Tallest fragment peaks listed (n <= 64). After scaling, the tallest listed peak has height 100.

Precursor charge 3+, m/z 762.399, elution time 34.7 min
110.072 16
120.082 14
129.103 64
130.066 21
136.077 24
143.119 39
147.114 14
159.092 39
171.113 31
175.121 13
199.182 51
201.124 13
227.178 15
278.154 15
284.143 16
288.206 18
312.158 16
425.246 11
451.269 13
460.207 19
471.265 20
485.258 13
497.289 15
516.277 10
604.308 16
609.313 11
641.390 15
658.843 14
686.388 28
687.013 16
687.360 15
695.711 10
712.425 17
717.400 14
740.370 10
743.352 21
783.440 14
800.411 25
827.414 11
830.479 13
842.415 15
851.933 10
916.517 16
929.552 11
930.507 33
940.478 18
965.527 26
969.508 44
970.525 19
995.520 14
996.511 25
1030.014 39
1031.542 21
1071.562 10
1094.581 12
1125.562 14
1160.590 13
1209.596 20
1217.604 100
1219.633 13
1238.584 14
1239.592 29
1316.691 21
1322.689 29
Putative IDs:
#1 IIKESDPWVGEDGFAHLLMK	99%
PTMs: none
Chemical formula: C105H161N25O30S
Calculated monoisotopic mass: 2284.1562 Da
Matched intensity: 52%
Neutral mass: 2284.175 Da
Residues the ladder does not order: K3-D6, G13-F14, H16-L18
Peak assignments: imm. H (110.072), imm. F (120.082), y1-H2O (129.103), y1 (147.114), imm. W (159.092), a2 (199.182), b2 (227.178), y2 (278.154), internal PW (284.143), internal KESD (460.207), b8^2 (485.258), y9^2 (516.277), y11^2 (609.313), y5 (641.390), y12^2 (658.843), b6 (686.388), y18^3 (687.013), y6 (712.425), b7 (783.440), y14^2 (800.411), y8 (916.517), b8 (969.508), b18-H2O^2 (995.520), y18^2 (1030.014), y9 (1031.542), y10 (1160.590), y11 (1217.604), y12 (1316.691)

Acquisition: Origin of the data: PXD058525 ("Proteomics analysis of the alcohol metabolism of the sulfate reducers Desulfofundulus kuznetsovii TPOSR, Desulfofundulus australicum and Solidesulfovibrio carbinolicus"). Experimental condition: material: cells; genotype: wild type; treatment: electron donor: ethanol; dose: 20 mM; medium: sulfate basal medium with cobalt and vitamin B12; time: mid-exponential phase. Proteolysis: trypsin. MS instrument: Orbitrap Exploris 480 | fragmentation: HCD.